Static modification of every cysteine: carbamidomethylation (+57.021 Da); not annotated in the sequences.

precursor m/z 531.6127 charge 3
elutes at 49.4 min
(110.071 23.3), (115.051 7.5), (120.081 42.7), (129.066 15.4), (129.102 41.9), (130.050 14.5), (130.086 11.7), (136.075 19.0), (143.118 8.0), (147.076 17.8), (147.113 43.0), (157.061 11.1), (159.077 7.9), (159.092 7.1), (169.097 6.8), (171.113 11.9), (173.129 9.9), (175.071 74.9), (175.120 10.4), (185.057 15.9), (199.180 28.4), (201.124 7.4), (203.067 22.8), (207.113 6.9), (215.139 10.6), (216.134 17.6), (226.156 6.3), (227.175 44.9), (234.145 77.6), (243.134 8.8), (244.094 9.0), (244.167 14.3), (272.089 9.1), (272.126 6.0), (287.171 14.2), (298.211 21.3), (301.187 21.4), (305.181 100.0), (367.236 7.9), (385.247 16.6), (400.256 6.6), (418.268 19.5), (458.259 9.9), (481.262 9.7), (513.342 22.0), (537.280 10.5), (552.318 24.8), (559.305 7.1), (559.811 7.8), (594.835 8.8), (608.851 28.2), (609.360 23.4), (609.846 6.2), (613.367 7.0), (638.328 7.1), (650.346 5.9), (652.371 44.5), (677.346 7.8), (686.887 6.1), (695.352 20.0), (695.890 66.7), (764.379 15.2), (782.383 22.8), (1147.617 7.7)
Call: DSSSLGRFEITVGPK, secure
Precursor error: -2.7 ppm | Cleavages seen: 8 of 14 | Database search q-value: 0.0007 | Residues whose order the peaks leave open: D1-S2, G6-T11
Fragment ions: 147.113 (y1 +K); 244.167 (y2 +P); 301.187 (y3 +G); 400.256 (y4 +V); 552.318 (y10 2+); 608.851 (y11 2+ +L); 652.371 (y12 2+ +S); 695.890 (y13 2+ +S); 203.067 (b2 +DS); 129.102 (y1-H2O); 130.086 (y1-NH3); 226.156 (y2-H2O); 686.887 (y13-H2O 2+); 185.057 (b2-H2O); 272.089 (b3-H2O); 175.071 (a2); 120.081 (imm. F)

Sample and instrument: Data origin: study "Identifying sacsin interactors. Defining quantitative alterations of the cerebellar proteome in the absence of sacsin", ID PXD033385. The study covers Homo sapiens and Mus musculus. The sample: strain: C57BL/6; material: cerebellum; genotype: wild type; extract: whole tissue lysate (8 M urea); method: Orbitrap Exploris 480. Cleaved with trypsin. Method used for fragmentation: HCD.